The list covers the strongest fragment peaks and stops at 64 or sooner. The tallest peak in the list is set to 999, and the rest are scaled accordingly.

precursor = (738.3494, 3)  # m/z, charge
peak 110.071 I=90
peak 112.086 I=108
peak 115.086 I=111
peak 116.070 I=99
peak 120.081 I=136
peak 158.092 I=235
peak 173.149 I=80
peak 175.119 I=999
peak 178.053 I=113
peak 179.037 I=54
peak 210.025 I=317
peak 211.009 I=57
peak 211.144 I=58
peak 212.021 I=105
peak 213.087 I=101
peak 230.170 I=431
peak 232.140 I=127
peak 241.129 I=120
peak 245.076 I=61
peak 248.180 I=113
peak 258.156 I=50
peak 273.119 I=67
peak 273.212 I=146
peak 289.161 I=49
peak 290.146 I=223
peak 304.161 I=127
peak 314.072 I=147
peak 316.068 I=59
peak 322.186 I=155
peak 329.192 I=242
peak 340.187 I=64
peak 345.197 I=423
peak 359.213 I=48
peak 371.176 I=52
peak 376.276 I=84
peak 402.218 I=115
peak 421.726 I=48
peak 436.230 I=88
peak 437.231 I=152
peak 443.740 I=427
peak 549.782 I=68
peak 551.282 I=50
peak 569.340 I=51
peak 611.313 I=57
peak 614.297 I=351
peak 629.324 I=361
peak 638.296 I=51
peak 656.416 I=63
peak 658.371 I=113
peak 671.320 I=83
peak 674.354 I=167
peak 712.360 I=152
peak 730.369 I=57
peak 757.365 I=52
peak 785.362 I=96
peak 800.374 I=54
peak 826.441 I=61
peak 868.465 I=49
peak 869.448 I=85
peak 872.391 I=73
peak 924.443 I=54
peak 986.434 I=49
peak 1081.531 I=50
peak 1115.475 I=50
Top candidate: [TMT6plex]-DGPDGNSNEPDTRPLEDR (confidence 99%)
Mods: a TMT 6/10/11-plex tag on the N-terminus | Calculated monoisotopic mass: 2212.0195 Da | Precursor mass error: +3.1 ppm | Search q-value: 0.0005 | Source protein: A-kinase anchor protein 13 (AKAP13, Q12802) | Residues: 826-843 | Taxon: Homo sapiens | Residues the ladder does not order: P3-D4, P10-D11, T12-R13, P14-E16
Ion assignments:
112.086	imm(R-NH3)
158.092	y_1-NH3
175.119	y_1
211.144	int PL
213.087	int PD
230.170	whole tag
245.076	int ED
258.156	int TR
273.119	y_2-NH3
290.146	y_2
340.187	int PLE
345.197	b_1
402.218	b_2
443.740	y_7++
549.782	y_9++
611.313	y_5-H2O
614.297	b_4
629.324	y_5
671.320	b_5
757.365	a_6
785.362	b_6
800.374	y_14++
868.465	y_7-H2O
869.448	y_7-NH3
872.391	b_7
986.434	b_8
1081.531	y_9-NH3
1115.475	b_9

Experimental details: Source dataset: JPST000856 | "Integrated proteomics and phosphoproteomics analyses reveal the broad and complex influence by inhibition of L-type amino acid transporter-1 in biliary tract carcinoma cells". Sample from Homo sapiens. Cells treated with JPH203 for 1 day; proteins digested, TMT-labelled, phosphopeptides enriched by immobilized metal affinity chromatography (IMAC) or whole proteome analysed; fractionated; LC-MS/MS on Q Exactive with MS2-based TMT quantitation. The sample: strain: KKU-055; material: biliary tract cancer cells; extract: whole proteome. The digestion used trypsin. MS instrument: Q Exactive.